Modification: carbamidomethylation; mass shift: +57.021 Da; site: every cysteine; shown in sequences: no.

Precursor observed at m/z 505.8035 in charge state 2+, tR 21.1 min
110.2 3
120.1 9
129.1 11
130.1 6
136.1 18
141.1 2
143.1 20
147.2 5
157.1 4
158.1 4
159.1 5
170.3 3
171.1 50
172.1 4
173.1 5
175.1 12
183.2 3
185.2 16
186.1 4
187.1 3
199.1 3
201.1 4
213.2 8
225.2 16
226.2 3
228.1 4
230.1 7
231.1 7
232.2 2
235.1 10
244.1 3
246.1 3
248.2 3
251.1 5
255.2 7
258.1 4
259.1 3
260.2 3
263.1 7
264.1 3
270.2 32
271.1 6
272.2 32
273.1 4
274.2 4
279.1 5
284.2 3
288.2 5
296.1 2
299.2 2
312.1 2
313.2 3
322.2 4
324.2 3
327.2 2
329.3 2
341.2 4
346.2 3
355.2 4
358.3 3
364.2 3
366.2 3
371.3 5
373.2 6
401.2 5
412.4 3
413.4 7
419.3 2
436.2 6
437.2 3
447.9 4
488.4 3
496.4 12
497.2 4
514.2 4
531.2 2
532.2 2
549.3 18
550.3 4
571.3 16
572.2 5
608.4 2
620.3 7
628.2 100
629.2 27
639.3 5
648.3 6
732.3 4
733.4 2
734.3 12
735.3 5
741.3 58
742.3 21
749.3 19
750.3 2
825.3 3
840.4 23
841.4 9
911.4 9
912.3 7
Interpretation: VAVLGGLEPR 0.99
Formula: C45H79N13O13
Theoretical neutral mass: 1009.5920 Da
Explained intensity: 50%
Bond coverage: 9 of 9
Precursor neutral mass: 1009.592 Da
Order taken from the database: none
Labelled peaks: a(2)+ = 143.1, b(2)+ = 171.1, y(1)+ = 175.1, b(3)+ = 270.2, y(2)+ = 272.2, a(4)+ = 355.2, y(3)+ = 401.2, y(4)+ = 514.2, y(5)+ = 571.3, y(5)+ isotope = 572.2, y(6)+ = 628.2, y(6)+ isotope = 629.2, y(7)+ = 741.3, y(7)+ isotope = 742.3, y(8)+ = 840.4, y(8)+ isotope = 841.4, y(9)+ = 911.4

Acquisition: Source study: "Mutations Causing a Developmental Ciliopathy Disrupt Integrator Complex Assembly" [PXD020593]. The study covers Drosophila melanogaster and Homo sapiens. Recorded for this sample: strain: S2. Proteolysis: trypsin. MS instrument: Orbitrap Fusion. Fragment masses are of low resolution, good to about 0.5 m/z.